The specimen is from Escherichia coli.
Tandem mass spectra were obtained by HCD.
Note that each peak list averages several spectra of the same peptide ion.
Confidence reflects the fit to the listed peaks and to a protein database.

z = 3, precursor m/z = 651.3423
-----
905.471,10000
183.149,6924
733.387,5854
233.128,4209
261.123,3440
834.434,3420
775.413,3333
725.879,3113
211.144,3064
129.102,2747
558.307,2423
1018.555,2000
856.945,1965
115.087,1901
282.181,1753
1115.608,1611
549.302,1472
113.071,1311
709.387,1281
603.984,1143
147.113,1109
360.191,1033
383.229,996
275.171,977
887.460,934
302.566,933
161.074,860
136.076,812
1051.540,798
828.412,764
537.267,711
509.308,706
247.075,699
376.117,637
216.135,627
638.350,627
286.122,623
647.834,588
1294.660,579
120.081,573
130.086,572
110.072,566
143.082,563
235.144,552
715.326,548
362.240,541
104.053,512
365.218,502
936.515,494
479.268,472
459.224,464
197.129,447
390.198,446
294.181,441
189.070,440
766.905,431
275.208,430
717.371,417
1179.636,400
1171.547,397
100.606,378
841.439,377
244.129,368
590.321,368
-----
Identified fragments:
* 147.113 = y(1) +K
* 275.208 = y(2) +K
* 362.240 = y(3) +S
* 509.308 = y(4) +F
* 638.350 = y(5) +E
* 709.387 = y(6) +A
* 936.515 = y(8) +NL
* 1051.540 = y(9) +D
* 1179.636 = y(10) +K
* 590.321 = y(10)++
* 1294.660 = y(11) +D
* 647.834 = y(11)++
* 725.879 = y(13)++ +GV
* 775.413 = y(14)++ +V
* 856.945 = y(15)++ +Y
* 905.471 = y(16)++ +P
* 603.984 = y(16)+++
* 143.082 = b(1) +[+43.0058]-V
* 129.102 = y(1)-H2O
* 130.086 = y(1)-NH3
* 717.371 = y(13)-NH3++
* 766.905 = y(14)-NH3++
* 115.087 = a(1)
* 360.191 = int(PYV)
* 120.081 = imm. F
* 136.076 = imm. Y
Ranked matches:
1) [+43.0058]-VPYVGVDKDNLAEFSKK (confidence 99%)
PTMs: carbamylation on the N-terminus
Elemental formula: C88H138N22O28
Intensity explained: 41%
Protein: D-galactose/methyl-galactoside binding periplasmic protein MglB (mglB, P0AEE5)